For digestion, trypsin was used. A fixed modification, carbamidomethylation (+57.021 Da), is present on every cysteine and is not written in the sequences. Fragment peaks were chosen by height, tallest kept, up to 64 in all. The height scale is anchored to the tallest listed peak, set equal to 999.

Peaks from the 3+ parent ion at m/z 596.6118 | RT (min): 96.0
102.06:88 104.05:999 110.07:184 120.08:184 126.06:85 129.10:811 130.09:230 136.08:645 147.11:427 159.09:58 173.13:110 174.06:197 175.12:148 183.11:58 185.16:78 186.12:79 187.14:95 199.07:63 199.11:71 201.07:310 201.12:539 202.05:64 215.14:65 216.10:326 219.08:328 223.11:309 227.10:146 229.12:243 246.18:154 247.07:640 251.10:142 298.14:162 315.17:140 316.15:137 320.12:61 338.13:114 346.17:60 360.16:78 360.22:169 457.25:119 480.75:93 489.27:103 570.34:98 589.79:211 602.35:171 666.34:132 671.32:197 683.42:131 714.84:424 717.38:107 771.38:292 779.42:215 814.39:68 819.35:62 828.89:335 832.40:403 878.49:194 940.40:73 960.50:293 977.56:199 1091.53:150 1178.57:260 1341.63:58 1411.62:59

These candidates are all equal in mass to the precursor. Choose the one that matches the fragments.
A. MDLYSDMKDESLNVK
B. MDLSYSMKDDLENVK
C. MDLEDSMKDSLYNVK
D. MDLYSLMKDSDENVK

B. b and y ions that find a matching peak: 10 for A, 19 for B, 8 for C and 11 for D.

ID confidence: very strong
Assignments:
147.11  y1 +K
246.18  y2 +V
360.22  y3 +N
489.27  y4 +E
602.35  y5 +L
717.38  y6 +D
832.40  y7 +D
960.50  y8 +K
480.75  y8++
1091.53  y9 +M
1178.57  y10 +S
589.79  y10++
1341.63  y11 +Y
671.32  y11++
714.84  y12++ +S
771.38  y13++ +L
828.89  y14++ +D
247.07  b2 +MD
360.16  b3 +L
129.10  y1-H2O
130.09  y1-NH3
814.39  y7-H2O
219.08  a2
173.13  internal LS-CO
183.11  internal LS-H2O
201.12  internal LS
223.11  internal SY-CO
229.12  internal DL
251.10  internal SY
298.14  internal DLS-H2O
316.15  internal DLS
320.12  internal SYS-H2O
338.13  internal SYS
102.06  imm E
104.05  imm M
136.08  imm Y